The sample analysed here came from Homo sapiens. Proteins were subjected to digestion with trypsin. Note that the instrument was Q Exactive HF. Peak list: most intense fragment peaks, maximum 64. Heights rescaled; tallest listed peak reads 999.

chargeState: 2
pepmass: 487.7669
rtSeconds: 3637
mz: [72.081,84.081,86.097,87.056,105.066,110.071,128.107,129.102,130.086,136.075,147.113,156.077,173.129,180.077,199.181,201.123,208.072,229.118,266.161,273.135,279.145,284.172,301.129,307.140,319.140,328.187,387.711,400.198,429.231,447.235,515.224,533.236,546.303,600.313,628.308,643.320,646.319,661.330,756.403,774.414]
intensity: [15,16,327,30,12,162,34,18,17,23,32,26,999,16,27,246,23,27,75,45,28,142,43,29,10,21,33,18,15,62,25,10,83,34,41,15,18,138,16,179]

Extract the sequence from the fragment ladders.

Precursor at m/z 487.7669 and 2+, hence neutral mass 973.519 Da.

From a start of water plus a proton (19.018), the y ions read from the C-terminal end:
y1 147.113: +128.095 = K
y2 284.172: +137.059 = H
y3 447.235: +163.063 = Y
y4 546.303: +99.068 = V
y5 661.330: +115.027 = D
y6 774.414: +113.084 = L/I
How far from the last y ion to MH+? 200.11 = maybe L/I + S, or T + V; order not shown

b series (read from the N-terminus; start 1.007, a proton):
b2 201.123: +200.116 = maybe L/I + S, or T + V; order not shown
b4 429.231: +228.108 = maybe D + L/I, or E + V, or M + P; order not shown

The steps fix [gap 200.116]LDVYHK, where a mass stands for residues that they leave open. Any L could be I.

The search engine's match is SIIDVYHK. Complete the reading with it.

200.116 Da is SI, whose residues add up to 200.116.
Peptide mass: 973.523 Da (calculated).

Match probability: 99%
Explained peaks: y1 +K = 147.113, y2 +H = 284.172, y3 +Y = 447.235, y4 +V = 546.303, y5 +D = 661.330, y6 +I = 774.414, y6++ = 387.711, b2 +SI = 201.123, b4 +ID = 429.231, y1-H2O = 129.102, y1-NH3 = 130.086, y2-H2O = 266.161, y5-H2O = 643.320, y6-H2O = 756.403, a2 = 173.129, int(ID) = 229.118, int(YH-CO) = 273.135, int(YH) = 301.129, int(IDV) = 328.187, int(VYH) = 400.198, int(DVYH) = 515.224, imm(V) = 72.081, imm(K-NH3) = 84.081, imm(L/I) = 86.097, imm(H) = 110.071, imm(Y) = 136.075